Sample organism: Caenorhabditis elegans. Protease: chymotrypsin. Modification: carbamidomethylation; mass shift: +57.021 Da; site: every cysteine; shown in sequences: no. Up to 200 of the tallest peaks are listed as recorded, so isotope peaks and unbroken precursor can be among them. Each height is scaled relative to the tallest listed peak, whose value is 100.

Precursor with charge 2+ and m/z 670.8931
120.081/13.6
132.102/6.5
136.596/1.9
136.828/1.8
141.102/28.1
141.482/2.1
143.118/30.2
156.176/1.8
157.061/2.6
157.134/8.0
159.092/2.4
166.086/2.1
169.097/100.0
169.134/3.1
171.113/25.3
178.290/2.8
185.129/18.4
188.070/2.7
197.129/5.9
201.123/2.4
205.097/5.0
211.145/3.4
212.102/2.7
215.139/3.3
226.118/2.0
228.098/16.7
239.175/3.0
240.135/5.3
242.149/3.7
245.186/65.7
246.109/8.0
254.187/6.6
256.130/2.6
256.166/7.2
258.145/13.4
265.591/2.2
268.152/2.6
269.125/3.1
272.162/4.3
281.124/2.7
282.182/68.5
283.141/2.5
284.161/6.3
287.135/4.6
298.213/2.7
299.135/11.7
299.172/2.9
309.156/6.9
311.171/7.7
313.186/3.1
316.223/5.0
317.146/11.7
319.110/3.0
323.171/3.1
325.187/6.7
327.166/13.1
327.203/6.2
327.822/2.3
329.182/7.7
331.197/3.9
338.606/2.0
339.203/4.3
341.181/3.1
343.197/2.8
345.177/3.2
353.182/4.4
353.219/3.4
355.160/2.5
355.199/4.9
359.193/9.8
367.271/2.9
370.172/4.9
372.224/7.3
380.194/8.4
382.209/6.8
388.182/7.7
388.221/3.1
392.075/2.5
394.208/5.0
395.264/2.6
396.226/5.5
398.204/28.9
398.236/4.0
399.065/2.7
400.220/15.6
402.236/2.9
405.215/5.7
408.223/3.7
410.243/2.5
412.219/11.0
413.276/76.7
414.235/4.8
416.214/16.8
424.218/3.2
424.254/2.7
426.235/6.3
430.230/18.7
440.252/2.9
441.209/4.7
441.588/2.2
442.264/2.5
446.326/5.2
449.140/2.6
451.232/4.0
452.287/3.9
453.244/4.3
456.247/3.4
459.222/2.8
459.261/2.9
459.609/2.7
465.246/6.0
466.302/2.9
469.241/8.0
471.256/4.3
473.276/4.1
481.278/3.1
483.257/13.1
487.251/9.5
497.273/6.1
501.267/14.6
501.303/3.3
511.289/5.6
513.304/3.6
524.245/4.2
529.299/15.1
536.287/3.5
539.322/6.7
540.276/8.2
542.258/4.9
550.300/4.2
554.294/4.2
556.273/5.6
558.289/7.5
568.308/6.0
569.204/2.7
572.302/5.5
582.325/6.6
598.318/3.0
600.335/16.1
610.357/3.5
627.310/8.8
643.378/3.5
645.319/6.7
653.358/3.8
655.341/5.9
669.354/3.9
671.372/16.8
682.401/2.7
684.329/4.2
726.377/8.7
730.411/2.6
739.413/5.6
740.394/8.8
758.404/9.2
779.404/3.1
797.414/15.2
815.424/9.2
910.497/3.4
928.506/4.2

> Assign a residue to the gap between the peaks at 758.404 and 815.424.
The separation is 57.020, consistent with glycine (G) at residue mass 57.021.

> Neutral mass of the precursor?
The expression (m/z − 1.00728) × 2 evaluates to 1339.772 Da.

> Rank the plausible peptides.
AVSSAIAASGIPALL
How sure: 0.99

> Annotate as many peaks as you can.
132.102	y1
245.186	y2
316.223	y3
413.276	y4
171.113	b2
258.145	b3
345.177	b4
416.214	b5
529.299	b6
600.335	b7
758.404	b9
815.424	b10
928.506	b11
298.213	y3-18
395.264	y4-18
240.135	b3-18
327.166	b4-18
398.204	b5-18
511.289	b6-18
582.325	b7-18
653.358	b8-18
740.394	b9-18
797.414	b10-18
910.497	b11-18
143.118	a2
388.221	a5
501.303	a6
730.411	a9
228.098	internal SSA-18
246.109	internal SSA
256.166	internal AIA
272.162	internal SAI
282.182	internal IPA
287.135	internal AASG
327.203	internal AIAA
329.182	internal ASGI
339.203	internal GIPA
343.197	internal SAIA
355.199	internal SGIP
359.193	internal SSAI

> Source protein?
Large ribosomal subunit protein uL4 (rpl-4, O02056), residues 122 to 136.

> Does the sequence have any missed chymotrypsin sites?
No cut occurred after L14, so the count is 1.

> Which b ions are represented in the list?
b2, b3, b4, b5, b6, b7, b9, b10 and b11.

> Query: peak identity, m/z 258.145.
Peak m/z 258.145 -> b3: the first 3 residues (AVS), charge 1+.